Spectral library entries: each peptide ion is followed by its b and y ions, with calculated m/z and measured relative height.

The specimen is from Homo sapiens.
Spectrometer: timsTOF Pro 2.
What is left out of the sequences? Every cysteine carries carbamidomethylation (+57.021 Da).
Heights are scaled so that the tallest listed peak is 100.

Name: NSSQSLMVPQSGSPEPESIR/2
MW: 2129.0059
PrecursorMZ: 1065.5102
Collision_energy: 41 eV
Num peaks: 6
601.330 100 y5
617.289 39 b6
748.329 65 b7
827.426 19 y7
847.398 91 b8
1283.623 43 y12

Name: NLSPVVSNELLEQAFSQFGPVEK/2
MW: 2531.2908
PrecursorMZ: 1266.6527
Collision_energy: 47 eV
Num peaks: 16
276.155 46 y2
315.166 48 b3
472.277 30 y4
511.287 96 b5
529.298 48 y5
610.356 76 b6
676.366 100 y6
804.425 12 y7
811.431 69 b8
891.457 47 y8
940.473 11 b9
1038.526 29 y9
1053.557 11 b10
1109.563 13 y10
1166.642 44 b11
1366.664 59 y12

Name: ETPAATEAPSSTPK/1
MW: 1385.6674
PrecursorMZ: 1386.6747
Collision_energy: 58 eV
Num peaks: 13
432.245 63 y4
470.225 22 b5
616.330 63 y6
687.367 100 y7
700.315 34 b7
771.352 32 b8
816.410 8 y8
917.457 31 y9
988.495 17 y10
1042.469 37 b11
1059.532 7 y11
1143.516 31 b12
1156.584 31 y12

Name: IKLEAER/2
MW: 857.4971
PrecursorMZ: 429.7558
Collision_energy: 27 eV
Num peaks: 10
242.186 3 b2
304.162 6 y2
355.270 5 b3
375.199 7 y3
484.313 2 b4
504.241 26 y4
555.350 2 b5
617.325 100 y5
684.393 1 b6
745.420 25 y6

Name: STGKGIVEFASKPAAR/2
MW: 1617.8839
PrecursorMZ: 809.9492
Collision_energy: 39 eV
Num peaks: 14
414.246 14 y4
431.225 65 b5
542.341 12 y5
544.309 100 b6
629.373 100 y6
643.377 26 b7
700.410 100 y7
772.420 74 b8
847.478 51 y8
919.488 58 b9
976.521 59 y9
1075.589 60 y10
1205.652 75 b12
1245.695 73 y12

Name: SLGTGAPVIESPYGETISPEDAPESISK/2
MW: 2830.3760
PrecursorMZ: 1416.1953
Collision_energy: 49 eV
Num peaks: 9
660.356 60 y6
683.372 100 b8
731.393 86 y7
796.456 74 b9
925.499 29 b10
1012.531 14 b11
1072.516 31 y10
1159.548 29 y11
1672.843 39 b17

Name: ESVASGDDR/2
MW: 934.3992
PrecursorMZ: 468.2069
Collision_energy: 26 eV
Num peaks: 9
290.146 48 y2
387.187 41 b4
405.173 68 y3
462.194 67 y4
474.219 40 b5
549.226 56 y5
620.263 100 y6
719.332 46 y7
806.364 24 y8

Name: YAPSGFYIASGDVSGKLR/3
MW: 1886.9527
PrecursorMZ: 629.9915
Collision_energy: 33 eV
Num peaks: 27
280.679 43 y5^2+
288.203 31 y2
330.214 45 y6^2+
419.193 25 b4
459.754 38 y9^2+
473.319 19 y4
495.272 6 y10^2+
551.814 100 y11^2+
560.352 33 y5
623.282 39 b6
633.346 64 y12^2+
659.420 31 y6
706.880 32 y13^2+
735.391 49 y14^2+
774.447 22 y7
778.907 42 y15^2+
786.346 32 b7
827.433 83 y16^2+
831.468 41 y8
862.952 36 y17^2+
899.430 6 b8
918.500 27 y9
989.537 57 y10
1057.499 20 b10
1102.621 27 y11
1265.685 12 y12
1412.753 17 y13

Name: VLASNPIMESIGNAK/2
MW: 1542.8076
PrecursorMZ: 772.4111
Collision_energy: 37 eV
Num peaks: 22
213.160 19 b2
284.197 27 b3
332.193 21 y3
371.229 20 b4
389.214 19 y4
485.272 19 b5
502.298 38 y5
582.325 19 b6
589.330 28 y6
695.409 18 b7
718.373 66 y7
826.449 33 b8
849.413 85 y8
955.492 17 b9
962.498 21 y9
1042.524 5 b10
1059.550 100 y10
1173.593 21 y11
1260.625 11 y12
1326.672 14 b13
1331.662 27 y13
1397.709 14 b14

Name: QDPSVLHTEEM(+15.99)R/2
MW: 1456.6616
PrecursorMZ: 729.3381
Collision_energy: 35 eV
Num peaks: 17
322.154 98 y2
341.146 55 b3
428.178 71 b4
527.246 85 b5
580.240 88 y4
640.330 59 b6
681.287 100 y5
777.389 64 b7
818.346 67 y6
878.437 16 b8
931.430 80 y7
1007.479 58 b9
1030.499 73 y8
1117.531 49 y9
1136.522 61 b10
1214.583 12 y10
1283.557 31 b11

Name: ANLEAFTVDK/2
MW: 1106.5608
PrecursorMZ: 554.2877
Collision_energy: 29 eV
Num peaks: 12
262.140 26 y2
299.171 25 b3
361.208 25 y3
428.214 25 b4
462.256 67 y4
499.251 18 b5
609.324 56 y5
646.320 25 b6
680.361 75 y6
809.404 100 y7
922.488 55 y8
1036.531 15 y9

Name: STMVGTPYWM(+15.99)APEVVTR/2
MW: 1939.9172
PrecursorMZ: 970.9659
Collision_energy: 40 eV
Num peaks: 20
276.167 37 y2
320.127 35 b3
375.235 53 y3
419.196 40 b4
476.217 40 b5
577.265 100 b6
603.346 30 y5
700.399 32 y6
771.436 49 y7
837.381 24 b8
918.471 18 y8
1023.460 31 b9
1104.551 32 y9
1170.496 7 b10
1241.533 32 b11
1267.614 27 y10
1364.667 62 y11
1467.628 6 b13
1522.736 24 y13
1566.697 24 b14

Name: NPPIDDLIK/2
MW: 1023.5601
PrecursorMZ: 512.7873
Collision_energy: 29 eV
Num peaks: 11
260.197 15 y2
373.281 9 y3
488.308 14 y4
537.267 9 b5
603.335 20 y5
652.294 4 b6
716.419 31 y6
765.378 10 b7
813.472 100 y7
878.462 9 b8
910.524 10 y8